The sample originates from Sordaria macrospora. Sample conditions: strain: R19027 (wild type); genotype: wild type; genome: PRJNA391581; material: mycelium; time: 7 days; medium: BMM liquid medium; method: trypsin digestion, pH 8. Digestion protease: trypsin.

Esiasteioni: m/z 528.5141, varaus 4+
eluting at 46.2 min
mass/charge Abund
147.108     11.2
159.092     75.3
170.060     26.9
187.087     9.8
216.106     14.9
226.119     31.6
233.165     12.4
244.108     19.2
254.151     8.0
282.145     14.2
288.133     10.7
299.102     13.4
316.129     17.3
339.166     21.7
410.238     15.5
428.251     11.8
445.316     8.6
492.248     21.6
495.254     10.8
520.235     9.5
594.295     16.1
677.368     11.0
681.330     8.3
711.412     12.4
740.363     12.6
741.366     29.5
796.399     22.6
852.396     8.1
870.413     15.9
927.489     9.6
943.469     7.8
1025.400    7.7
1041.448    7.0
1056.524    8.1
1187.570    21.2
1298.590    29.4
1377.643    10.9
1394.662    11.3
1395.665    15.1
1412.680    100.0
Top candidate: EGLGVGWPQMETDHEGLKK
Est. probability: 90%
Other candidates: n/a
Molecular formula: C92H143N25O30S
Monoisotopic mass: 2110.0153 Da
Precursor mass error: +5.7 ppm
Explained intensity: 61%
Cleavages seen: 7 of 18
Residues the ladder does not order: E1-W7, T12-D13, H14-E15, G16-K19
Labelled peaks:
- 445.316: y4
- 711.412: y6 +HE
- 927.489: y8 +TD
- 1056.524: y9 +E
- 1187.570: y10 +M
- 594.295: y10++
- 1412.680: y12 +PQ
- 796.399: b8
- 1298.590: y11-NH3
- 1394.662: y12-H2O
- 1395.665: y12-NH3
- 282.145: b3-H2O
- 339.166: b4-H2O
- 495.254: b6-H2O
- 681.330: b7-H2O
- 226.119: internal PQ
- 244.108: internal GW
- 428.251: internal EGLK
- 159.092: Imm-W